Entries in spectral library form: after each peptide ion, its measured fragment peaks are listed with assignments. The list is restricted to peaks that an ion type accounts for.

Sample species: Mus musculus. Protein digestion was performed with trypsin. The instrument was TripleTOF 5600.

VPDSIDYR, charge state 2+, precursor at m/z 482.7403
136.076 10 "immonium Y"
158.094 3 "y1-NH3"
169.134 6 "a2"
175.120 7 "y1"
185.093 5 "internal-PD-CO"
213.088 15 "internal-PD"
282.110 3 "internal-PDS-H2O"
300.120 9 "internal-PDS"
320.170 3 "y2-H2O"
321.156 9 "y2-NH3"
338.184 100 "y2"
436.181 4 "y3-NH3"
453.213 9 "y3"
528.233 9 "internal-PDSID"
566.292 6 "y4"
627.298 12 "b6"
653.321 22 "y5"
750.342 2 "y6-H2O"
768.340 18 "y6"
847.396 3 "y7-H2O"
865.406 25 "y7"
964.478 42 "precursor"
Confidence: 0.99